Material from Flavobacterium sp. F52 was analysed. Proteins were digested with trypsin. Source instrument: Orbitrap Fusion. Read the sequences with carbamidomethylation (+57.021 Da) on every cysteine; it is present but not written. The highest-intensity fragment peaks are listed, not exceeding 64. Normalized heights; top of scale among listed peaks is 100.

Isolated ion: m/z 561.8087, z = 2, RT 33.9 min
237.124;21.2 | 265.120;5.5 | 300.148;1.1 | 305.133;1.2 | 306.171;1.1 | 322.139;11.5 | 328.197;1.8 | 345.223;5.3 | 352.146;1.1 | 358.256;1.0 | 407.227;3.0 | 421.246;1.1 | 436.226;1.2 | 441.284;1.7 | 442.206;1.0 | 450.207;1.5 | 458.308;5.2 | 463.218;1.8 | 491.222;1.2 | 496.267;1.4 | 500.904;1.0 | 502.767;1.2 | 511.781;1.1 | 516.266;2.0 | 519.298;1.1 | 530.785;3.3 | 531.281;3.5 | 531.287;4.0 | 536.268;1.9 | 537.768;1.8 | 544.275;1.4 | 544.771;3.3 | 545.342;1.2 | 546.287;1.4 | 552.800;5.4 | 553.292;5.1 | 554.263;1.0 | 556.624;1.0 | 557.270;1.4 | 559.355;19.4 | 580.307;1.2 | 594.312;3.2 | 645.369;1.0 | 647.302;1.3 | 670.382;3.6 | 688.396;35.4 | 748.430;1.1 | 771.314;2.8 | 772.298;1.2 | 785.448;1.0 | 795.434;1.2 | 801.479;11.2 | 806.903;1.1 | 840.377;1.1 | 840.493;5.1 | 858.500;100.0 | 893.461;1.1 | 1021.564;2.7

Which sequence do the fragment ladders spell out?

The precursor at m/z 561.8087 with charge 2+ has a neutral mass of 1121.603 Da.

Beginning at water plus a proton (19.018), read the y ions from the C-terminus:
y 345.223: +326.205 = a gap that this step does not resolve
y 458.308: +113.085 = L/I
y 559.355: +101.047 = T
y 688.396: +129.041 = E
y 801.479: +113.083 = L/I
y 858.500: +57.021 = G
y 1021.564: +163.064 = Y
From: last y ion; to: whole peptide (MH+); difference: 101.05 = T

b ladder as read from the N-terminus, with a proton (1.007) as the base:
b2 265.120: +264.113 = a gap, perhaps T + Y
b3 322.139: +57.019 = G

Result: TYGLETL<gap 326.205>, incomplete where a mass is shown. Read L as L or I.

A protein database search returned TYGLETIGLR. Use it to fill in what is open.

326.205 Da is GLR, whose residues add up to 326.207.
Calculated mass 1121.608 Da; observed 1121.603 Da.

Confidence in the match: confident
Peak labels: y3 (345.223), y4 (458.308), y5 (559.355), y6 (688.396), y7 (801.479), y8 (858.500), y9 (1021.564), b2 (265.120), b3 (322.139), y3-NH3 (328.197), y4-NH3 (441.284), y6-H2O (670.382), y8-H2O (840.493), y9-NH3++ (502.767), b6-H2O (647.302), a2 (237.124), p-H2O++ (552.800), p-NH3++ (553.292), internal YGLE (463.218)